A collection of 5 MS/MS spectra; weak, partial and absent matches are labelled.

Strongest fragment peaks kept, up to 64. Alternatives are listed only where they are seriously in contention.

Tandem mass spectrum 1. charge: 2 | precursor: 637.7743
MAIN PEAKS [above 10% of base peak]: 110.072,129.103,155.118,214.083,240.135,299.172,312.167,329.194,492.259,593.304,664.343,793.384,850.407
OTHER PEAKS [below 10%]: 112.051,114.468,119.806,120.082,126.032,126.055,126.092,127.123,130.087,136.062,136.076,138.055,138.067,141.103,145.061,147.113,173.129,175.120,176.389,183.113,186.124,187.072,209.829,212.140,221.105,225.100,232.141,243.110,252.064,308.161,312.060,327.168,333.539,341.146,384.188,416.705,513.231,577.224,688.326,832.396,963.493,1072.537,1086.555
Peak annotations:
imm(Y) 136.08
b2 145.06
y1 175.12
internal GE 187.07
b3-H3PO4 214.08
y2 232.14
b3 312.06
y3-NH3 312.17
b4-H3PO4 327.17
y3 329.19
b5-H3PO4 384.19
y8-H2O++ 416.71
y4 492.26
b6-H3PO4 513.23
y5 593.30
y6 664.34
y7 793.38
y8-H2O 832.40
y8 850.41
y9 963.49
Rank 1: SGS(ph)IGEATYPGR (95%)
Mass error: +0.0 ppm
Stretches of unproven order: S1-G2

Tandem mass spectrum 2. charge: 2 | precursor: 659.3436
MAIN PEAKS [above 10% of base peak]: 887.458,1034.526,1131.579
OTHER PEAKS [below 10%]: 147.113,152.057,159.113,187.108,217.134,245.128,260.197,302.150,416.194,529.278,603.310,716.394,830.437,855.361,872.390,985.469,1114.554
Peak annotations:
y1 147.11
a2 159.11
b2 187.11
internal PF-CO 217.13
internal PF 245.13
y2 260.20
internal PFG 302.15
internal PFGN 416.19
internal PFGNI 529.28
y5 603.31
y6 716.39
y7 830.44
y8 887.46
y9 1034.53
y10-NH3 1114.55
y10 1131.58
Rank 1: SVPFGNINNN(deam)LK (50%); SVPFGNIN(deam)NNLK (25%); SVPFGNINN(deam)NLK (25%)
The doubt is over which residue is modified.

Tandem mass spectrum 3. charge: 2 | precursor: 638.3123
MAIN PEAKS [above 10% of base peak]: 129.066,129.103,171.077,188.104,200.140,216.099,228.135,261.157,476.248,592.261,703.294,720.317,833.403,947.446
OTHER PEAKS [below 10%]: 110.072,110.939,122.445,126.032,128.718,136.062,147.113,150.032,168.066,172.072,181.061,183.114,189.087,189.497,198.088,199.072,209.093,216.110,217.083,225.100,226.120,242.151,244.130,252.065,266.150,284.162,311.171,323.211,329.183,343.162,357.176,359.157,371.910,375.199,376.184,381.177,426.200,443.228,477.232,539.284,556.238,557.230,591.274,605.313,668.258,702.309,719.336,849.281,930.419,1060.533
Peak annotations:
y1-H2O 129.10
y1 147.11
a2 188.10
internal DT-CO 189.09
b2-H2O 198.09
b2-NH3 199.07
internal NI-CO 200.14
b2 216.10
internal DT 217.08
internal NI 228.14
internal LQ 242.15
y2-NH3 244.13
y2 261.16
b3-H2O 311.17
b3 329.18
internal LQD 357.18
y3-NH3 359.16
y3 376.18
b4-NH3 426.20
b4 443.23
y4 477.23
b5-NH3 539.28
y5 592.26
y6-H2O 702.31
y6-NH3 703.29
y6 720.32
y7 833.40
y8-NH3 930.42
y8 947.45
y9 1060.53
Rank 1: TNINLQDTN(deam)NK (95%)
Mass error: -0.2 ppm
Stretches of unproven order: T1-N2

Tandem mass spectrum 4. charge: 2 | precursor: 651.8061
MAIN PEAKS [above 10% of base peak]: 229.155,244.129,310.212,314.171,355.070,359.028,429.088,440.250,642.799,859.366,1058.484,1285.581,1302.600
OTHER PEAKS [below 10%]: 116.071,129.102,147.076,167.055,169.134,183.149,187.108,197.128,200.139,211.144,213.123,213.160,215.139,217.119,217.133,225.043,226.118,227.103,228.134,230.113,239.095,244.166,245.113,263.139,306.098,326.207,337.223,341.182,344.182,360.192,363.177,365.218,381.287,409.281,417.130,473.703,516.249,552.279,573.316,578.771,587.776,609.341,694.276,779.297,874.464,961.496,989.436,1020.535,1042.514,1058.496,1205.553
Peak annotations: nothing assigned
Rank 1: no peptide assigned

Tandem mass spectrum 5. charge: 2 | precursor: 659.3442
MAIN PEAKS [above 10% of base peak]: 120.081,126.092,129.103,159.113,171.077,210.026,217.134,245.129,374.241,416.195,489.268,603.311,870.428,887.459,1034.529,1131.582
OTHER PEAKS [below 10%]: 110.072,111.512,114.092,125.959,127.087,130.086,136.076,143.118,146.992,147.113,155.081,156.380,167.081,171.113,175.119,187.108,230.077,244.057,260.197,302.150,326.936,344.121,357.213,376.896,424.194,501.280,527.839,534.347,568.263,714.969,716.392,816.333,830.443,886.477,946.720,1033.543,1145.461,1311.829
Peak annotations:
imm(F) 120.08
y1-H2O 129.10
y1-NH3 130.09
y1 147.11
a2 159.11
b2 187.11
internal PF-CO 217.13
internal NN(deam) 230.08
internal PF 245.13
y2 260.20
internal PFG 302.15
internal NN(deam)N 344.12
y3-NH3 357.21
y3 374.24
internal PFGN 416.20
y4 489.27
y5 603.31
y6 716.39
y7 830.44
y8-NH3 870.43
y8 887.46
y9 1034.53
y10 1131.58
Rank 1: SVPFGNINN(deam)NLK (98%)
Mass error: +1.0 ppm
Stretches of unproven order: S1-V2

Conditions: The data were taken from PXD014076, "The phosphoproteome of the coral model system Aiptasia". Derived from Exaiptasia diaphana. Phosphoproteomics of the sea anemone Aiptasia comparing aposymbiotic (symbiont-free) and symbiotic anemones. The proteins had been digested by trypsin. Note that fragments of known charge are reported as if singly charged.